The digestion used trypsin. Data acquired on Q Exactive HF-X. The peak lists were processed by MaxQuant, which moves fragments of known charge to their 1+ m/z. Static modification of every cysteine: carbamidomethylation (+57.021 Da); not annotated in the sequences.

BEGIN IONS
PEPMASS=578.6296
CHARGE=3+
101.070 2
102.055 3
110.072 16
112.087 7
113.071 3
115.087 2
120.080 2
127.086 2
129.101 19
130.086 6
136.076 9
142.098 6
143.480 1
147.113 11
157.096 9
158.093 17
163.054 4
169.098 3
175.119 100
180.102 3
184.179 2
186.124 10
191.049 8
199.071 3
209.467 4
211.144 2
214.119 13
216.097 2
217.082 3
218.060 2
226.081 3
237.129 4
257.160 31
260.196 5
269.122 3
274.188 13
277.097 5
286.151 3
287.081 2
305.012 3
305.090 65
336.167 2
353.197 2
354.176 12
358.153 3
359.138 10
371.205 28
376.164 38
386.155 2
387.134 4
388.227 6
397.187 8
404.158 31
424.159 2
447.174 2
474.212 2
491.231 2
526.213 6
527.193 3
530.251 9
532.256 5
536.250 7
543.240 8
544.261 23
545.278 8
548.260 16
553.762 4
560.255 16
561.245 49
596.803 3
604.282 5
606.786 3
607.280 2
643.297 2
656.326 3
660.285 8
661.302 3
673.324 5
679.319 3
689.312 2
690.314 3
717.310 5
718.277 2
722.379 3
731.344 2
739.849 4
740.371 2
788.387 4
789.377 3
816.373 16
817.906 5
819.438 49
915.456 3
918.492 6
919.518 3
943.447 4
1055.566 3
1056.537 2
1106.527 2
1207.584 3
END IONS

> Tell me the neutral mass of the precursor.
By the relation M = (m/z − 1.00728) × 3, M is 1732.867 Da.

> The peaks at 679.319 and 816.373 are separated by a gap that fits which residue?
The step is 137.054; histidine (H) has residue mass 137.059 and matches it.

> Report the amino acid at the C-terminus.
K, that is, lysine.

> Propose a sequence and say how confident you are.
VGVNGDHHVPGNQYLK (confident, 99%)

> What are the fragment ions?
- y7, 819.438
- a2, 129.101
- b8, 816.373
- H immonium, 110.072
- y1, 147.113
- b2, 157.096
- Y immonium, 136.076
- y8, 918.492
- y1-NH3, 130.086
- y2, 260.196
- y15(2+), 817.906
- y13(2+), 739.849
- y6, 722.379
- y10(2+), 596.803
- b13(2+), 656.326
- y9, 1055.566
- b7-H2O, 661.302
- b7, 679.319
- b9, 915.456
- y13-NH3(2+), 731.344
- Q immonium, 101.070

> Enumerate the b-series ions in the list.
b2, b7, b8, b9 and b13.

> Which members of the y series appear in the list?
y1, y2, y6, y7, y8, y9, y10, y13 and y15.

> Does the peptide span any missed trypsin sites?
Missed cleavages: none.